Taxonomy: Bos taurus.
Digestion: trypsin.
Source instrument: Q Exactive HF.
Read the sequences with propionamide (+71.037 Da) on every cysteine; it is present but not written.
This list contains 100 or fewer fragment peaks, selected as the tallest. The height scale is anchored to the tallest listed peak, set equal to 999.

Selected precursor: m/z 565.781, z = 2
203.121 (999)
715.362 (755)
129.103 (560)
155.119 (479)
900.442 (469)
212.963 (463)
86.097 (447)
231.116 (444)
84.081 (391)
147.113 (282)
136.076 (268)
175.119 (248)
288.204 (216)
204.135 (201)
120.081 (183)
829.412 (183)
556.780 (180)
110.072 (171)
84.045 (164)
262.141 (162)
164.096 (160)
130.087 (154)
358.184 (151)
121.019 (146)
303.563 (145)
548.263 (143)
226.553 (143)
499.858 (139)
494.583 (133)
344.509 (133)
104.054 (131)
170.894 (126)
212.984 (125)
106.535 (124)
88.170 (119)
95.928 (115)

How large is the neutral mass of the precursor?
The value is 1129.547 Da, the product of (m/z − 1.00728) and 2.

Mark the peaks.
  147.113 y_1 +K
  262.141 y_2 +D
  715.362 y_6
  358.184 y_6(2+)
  829.412 y_7 +N
  900.442 y_8 +A
  231.116 b_2 +VM
  129.103 y_1-H2O
  130.087 y_1-NH3
  203.121 a_2
  556.780 precursor-H2O(2+)
  84.045 immonium E-H2O
  84.081 immonium K-NH3
  104.054 immonium M

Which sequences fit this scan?
VMANPEQVDK
Certainty: almost certain, 99%

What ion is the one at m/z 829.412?
m/z 829.412: y_7, the last 7 residues (NPEQVDK), charge 1+.

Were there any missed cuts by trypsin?
It has none.

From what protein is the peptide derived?
X-ray repair cross-complementing protein 6 (XRCC6, F1MMD5), residues 499 to 508.

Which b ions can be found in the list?
b2.